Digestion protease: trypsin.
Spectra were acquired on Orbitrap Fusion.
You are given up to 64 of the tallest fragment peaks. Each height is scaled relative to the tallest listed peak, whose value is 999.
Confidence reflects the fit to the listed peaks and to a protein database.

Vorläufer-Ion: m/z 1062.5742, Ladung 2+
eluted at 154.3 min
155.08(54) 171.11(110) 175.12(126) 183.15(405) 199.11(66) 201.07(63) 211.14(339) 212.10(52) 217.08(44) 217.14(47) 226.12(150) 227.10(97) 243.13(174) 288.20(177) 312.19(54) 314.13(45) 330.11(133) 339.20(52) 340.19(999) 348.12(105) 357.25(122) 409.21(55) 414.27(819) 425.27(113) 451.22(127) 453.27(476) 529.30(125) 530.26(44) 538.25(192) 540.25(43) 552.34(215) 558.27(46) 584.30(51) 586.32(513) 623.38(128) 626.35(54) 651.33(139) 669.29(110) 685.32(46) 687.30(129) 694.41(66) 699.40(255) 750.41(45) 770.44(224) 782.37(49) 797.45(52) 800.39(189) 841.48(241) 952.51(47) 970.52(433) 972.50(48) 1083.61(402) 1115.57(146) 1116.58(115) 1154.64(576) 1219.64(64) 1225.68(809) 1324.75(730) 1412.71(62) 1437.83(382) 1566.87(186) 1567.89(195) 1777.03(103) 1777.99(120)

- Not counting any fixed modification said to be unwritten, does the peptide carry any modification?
  No.

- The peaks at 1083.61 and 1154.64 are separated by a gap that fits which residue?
  The difference is 71.03, which corresponds to alanine (A), residue mass 71.04.

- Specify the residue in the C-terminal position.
  K, that is, lysine.

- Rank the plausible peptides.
  MSEPLEIVAAIEAALGDGPLK
Probability correct: 90%

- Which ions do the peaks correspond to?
  internal GP 155.08; internal VA 171.11; internal PL-CO 183.15; internal EP-CO 199.11; b2-H2O 201.07; internal PL 211.14; internal SE 217.08; internal EP 227.10; internal LE 243.13; internal SEP 314.13; b3-H2O 330.11; internal EPL 340.19; b3 348.12; y3 357.25; y4 414.27; internal PLEI 453.27; y5 529.30; b5-H2O 540.25; internal PLEIV 552.34; y6 586.32; internal PLEIVA 623.38; b6-H2O 669.29; b6 687.30; y7 699.40; y8 770.44; b7-H2O 782.37; b7 800.39; y9 841.48; y10-H2O 952.51; y10 970.52; y11 1083.61; y12 1154.64; y13 1225.68; y14 1324.75; y15 1437.83; y16 1566.87; y18 1777.03